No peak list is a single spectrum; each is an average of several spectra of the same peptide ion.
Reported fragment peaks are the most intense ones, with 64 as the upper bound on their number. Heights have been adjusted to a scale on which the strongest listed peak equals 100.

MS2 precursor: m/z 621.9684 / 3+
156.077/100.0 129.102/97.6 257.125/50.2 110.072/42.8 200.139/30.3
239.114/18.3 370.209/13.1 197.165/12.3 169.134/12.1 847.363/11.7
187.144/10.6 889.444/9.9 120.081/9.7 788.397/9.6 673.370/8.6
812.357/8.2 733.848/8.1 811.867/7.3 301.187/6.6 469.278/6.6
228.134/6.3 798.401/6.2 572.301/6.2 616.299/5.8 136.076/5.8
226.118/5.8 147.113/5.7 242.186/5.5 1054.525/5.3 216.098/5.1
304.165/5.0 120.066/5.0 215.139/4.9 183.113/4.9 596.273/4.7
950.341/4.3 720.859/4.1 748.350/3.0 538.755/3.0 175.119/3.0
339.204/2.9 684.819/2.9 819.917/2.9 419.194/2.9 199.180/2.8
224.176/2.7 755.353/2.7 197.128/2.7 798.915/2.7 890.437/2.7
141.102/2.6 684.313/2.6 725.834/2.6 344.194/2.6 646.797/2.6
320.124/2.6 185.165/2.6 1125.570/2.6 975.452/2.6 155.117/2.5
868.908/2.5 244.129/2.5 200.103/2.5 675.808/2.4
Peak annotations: 156.077 y1 +H | 257.125 y2 +T | 370.209 y3 +I | 469.278 y4 +V | 673.370 y6 +GF | 788.397 y7 +D | 889.444 y8 +T | 646.797 y11++ +C[Carbamidomethyl]DK | 811.867 y14++ +NTD | 242.186 b2 +KI | 572.301 b5 +NTD | 847.363 b7 +C[Carbamidomethyl]D | 975.452 b8 +K | 538.755 b9++ +T | 596.273 b10++ +D | 239.114 y2-H2O | 224.176 b2-H2O | 339.204 b3-NH3 | 616.299 precursor-NH3+++ | 187.144 int(IT-CO) | 197.128 int(IT-H2O) | 200.139 int(IN-CO) | 215.139 int(IT) | 216.098 int(NT) | 228.134 int(IN) | 244.129 int(DK) | 304.165 int(GFV) | 320.124 int(DGF) | 419.194 int(DGFV) | 110.072 imm H | 120.081 imm F | 812.357 y14++ iso1 | 890.437 y8 iso1
Proposed sequence: KINTDC[Carbamidomethyl]DKTDGFVITH [confident]
PTMs: carbamidomethylation on C6
Chemical formula: C79H126N22O28S
Explained intensity: 64%
Cleavages seen: 10 of 15
Species: Escherichia coli
Residues whose order the peaks leave open: K1-I2, N3-D5, C6-D7, G11-F12

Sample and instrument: Taxonomy: Escherichia coli. Note that fragmentation was by HCD.